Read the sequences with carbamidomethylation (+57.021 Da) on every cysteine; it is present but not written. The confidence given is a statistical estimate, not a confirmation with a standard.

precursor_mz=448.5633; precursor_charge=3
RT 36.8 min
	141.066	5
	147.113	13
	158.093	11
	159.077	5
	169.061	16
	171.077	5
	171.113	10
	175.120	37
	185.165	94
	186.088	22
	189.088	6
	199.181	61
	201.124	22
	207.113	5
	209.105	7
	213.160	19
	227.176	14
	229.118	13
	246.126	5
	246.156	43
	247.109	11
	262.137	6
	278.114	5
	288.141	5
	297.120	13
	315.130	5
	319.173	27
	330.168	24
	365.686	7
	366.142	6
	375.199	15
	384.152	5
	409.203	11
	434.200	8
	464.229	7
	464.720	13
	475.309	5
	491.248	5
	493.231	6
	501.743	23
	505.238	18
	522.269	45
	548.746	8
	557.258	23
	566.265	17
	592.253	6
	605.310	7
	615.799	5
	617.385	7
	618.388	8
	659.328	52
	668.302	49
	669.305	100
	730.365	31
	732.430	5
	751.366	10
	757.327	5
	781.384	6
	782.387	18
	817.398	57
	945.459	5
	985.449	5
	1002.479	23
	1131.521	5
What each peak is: 175.120 is y1+ +R, 246.156 is y2+ +A, 375.199 is y3+ +E, 522.269 is y4+ +F, 659.328 is y5+ +H, 330.168 is y5++, 730.365 is y6+ +A, 365.686 is y6++, 817.398 is y7+ +S, 409.203 is y7++, 945.459 is y8+ +Q, 1002.479 is y9+ +G, 501.743 is y9++, 1131.521 is y10+ +E, 566.265 is y10++, 615.799 is y11++ +V, 213.160 is b2+ +IV, 158.093 is y1-NH3+, 505.238 is y4-NH3+, 464.229 is y8-H2O++, 464.720 is y8-NH3++, 985.449 is y9-NH3+, 493.231 is y9-NH3++, 557.258 is y10-H2O++, 185.165 is a2+, 141.066 is int(SA-H2O), 159.077 is int(SA), 186.088 is int(GQ), 201.124 is int(VE-CO), 209.105 is int(AH), 229.118 is int(VE), 297.120 is int(EGQ-H2O), 315.130 is int(EGQ)
First choice: IVEGQSAHFEAR, probability 50% or LVEGQSAHFEAR, probability 50%
Measured neutral mass: 1342.668 Da

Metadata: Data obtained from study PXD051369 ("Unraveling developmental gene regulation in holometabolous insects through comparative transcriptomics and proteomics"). Species of origin: Bombyx mori. The sample: material: whole animal; time: pupa, day 3 post-pupation; stage: pupa. The digesting enzyme was trypsin. Peptides were fragmented with HCD and the spectra were recorded on Orbitrap Exploris 480.